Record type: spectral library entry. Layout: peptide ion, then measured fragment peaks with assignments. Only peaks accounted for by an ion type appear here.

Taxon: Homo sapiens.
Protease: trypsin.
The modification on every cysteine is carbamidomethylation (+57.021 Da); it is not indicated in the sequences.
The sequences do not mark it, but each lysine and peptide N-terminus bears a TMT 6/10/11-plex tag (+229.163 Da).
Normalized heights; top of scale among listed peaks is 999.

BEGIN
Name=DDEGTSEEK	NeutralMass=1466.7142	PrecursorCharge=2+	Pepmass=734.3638
m/z	relative abundance	Ion
230.170	999	tag ion
302.099	19	int. DEG
345.196	288	b1
376.276	425	y1
460.224	662	b2
505.318	282	y2
561.270	88	a3
589.267	224	b3
616.349	27	y3-H2O
634.362	98	y3
646.286	119	b4
719.343	45	a5
721.394	175	y4
729.322	30	b5-H2O
747.342	148	b5
806.377	27	a6
816.362	41	b6-H2O
822.434	32	y5
834.360	129	b6
879.461	206	y6
935.421	64	a7
945.399	38	b7-H2O
963.415	225	b7
990.498	25	y7-H2O
1008.503	212	y7
1064.460	75	a8
1092.450	177	b8
1123.531	190	y8
END
Posterior probability: 99%

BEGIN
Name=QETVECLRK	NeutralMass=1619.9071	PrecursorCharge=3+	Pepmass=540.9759
m/z	relative abundance	Ion
102.055	133	immonium E
133.043	157	immonium C(cam)
230.170	999	tag ion
246.127	69	int. CL-CO
274.122	28	int. CL
323.233	46	y3²⁺
330.234	94	a1
358.228	215	b1
376.276	402	y1
394.737	36	y4-NH3²⁺
459.276	53	a2
487.271	280	b2
515.350	260	y2-NH3
560.325	44	a3
570.310	109	b3-H2O
588.319	396	b3
628.435	184	y3-NH3
669.376	59	b4-H2O
687.387	289	b4
788.461	212	y4-NH3
805.492	233	y4
816.429	295	b5
917.506	124	y5-NH3
934.543	49	y5
948.464	38	a6
976.461	111	b6
1033.596	29	y6
1134.651	165	y7
1245.648	68	b8
1263.691	88	y8
END
Posterior probability: 99%